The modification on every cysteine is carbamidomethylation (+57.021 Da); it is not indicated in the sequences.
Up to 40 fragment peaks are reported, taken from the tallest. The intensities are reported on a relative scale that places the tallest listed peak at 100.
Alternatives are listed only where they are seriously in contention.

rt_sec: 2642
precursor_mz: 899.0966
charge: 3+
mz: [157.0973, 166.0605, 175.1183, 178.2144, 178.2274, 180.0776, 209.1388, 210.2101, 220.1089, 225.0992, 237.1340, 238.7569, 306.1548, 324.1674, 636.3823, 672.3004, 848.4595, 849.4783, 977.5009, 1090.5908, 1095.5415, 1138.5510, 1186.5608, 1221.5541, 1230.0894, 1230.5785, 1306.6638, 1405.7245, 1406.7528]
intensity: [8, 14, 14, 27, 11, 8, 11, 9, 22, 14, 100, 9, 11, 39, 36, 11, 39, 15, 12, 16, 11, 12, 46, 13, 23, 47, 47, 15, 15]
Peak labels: 175.12: y(1) +R, 636.38: y(5), 848.46: y(7) +PD, 977.50: y(8) +E, 1090.59: y(9) +L, 1306.66: y(11) +SE, 1405.72: y(12) +V, 1186.56: y(21)^2, 1230.09: y(22)^2 +S, 237.13: b(2) +VH, 324.17: b(3) +S, 1221.55: y(22)-NH3^2, 306.15: b(3)-H2O, 209.14: a(2), 225.10: int(HS)
Peptide candidates:
* VHSPSGAVEECHVSELEPDKYAVR - strong, 90%
Mods: only the fixed ones
Formula: C115H179N33O40S
Calculated mass: 2694.2708 Da
Share of listed intensity explained: 67%
Backbone bonds with an ion: 9 of 23
Species: Homo sapiens
Order taken from the database: V1-H2, P4-H12, S14-E15, P18-D19, K20-V23

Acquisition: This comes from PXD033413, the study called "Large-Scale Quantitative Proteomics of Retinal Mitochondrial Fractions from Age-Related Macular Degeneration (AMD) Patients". Taxon: Homo sapiens. Conditions of this sample: material: retinal pigment epithelium, organelle-enriched fraction; clinical group: early AMD (Minnesota Grading System stage 2). enzyme=trypsin. The instrument in this experiment was Orbitrap Fusion Lumos.